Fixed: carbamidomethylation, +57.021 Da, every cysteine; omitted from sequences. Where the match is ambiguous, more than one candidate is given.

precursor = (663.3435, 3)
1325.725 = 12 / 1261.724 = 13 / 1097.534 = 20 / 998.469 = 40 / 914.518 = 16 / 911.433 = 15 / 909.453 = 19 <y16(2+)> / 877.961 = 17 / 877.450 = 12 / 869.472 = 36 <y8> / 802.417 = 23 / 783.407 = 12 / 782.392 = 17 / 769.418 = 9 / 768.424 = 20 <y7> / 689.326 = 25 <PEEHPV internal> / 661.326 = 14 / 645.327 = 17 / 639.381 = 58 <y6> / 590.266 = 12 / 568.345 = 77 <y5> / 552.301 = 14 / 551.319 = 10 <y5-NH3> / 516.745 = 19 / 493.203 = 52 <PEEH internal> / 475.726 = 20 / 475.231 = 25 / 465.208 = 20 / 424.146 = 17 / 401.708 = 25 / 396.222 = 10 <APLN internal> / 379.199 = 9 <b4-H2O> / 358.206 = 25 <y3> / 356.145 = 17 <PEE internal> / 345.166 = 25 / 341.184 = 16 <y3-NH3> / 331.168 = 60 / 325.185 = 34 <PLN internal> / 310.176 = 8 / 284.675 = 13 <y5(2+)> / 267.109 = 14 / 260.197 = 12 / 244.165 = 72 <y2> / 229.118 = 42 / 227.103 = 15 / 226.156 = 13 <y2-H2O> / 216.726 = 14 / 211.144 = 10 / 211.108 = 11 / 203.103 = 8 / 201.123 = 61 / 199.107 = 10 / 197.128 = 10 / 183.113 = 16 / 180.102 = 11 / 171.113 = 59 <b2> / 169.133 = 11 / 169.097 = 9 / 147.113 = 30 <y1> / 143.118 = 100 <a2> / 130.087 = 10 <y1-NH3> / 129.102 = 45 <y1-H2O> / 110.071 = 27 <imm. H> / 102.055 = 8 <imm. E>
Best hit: VAPEEHPVLM(ox)TEAPLNPK (prob. 99%)
PTMs: oxidation on M10 | Precursor mass error: +0.1 ppm | Share of listed intensity explained: 52% | Bond coverage: 8 of 17 | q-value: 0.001 | Source protein: Actin-2 (H312_02253, A0A059F032) | Location: 96-113 | Organism: Anncaliia algerae | Measured neutral mass: 1987.009 Da

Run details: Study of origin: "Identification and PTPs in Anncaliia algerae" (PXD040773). Organism(s): Anncaliia algerae. Sample conditions: material: purified polar tubes from germinated spores; extract: 2.5% SDS extract. The proteins underwent trypsin digestion. Recorded with HCD fragmentation (instrument: Q Exactive HF).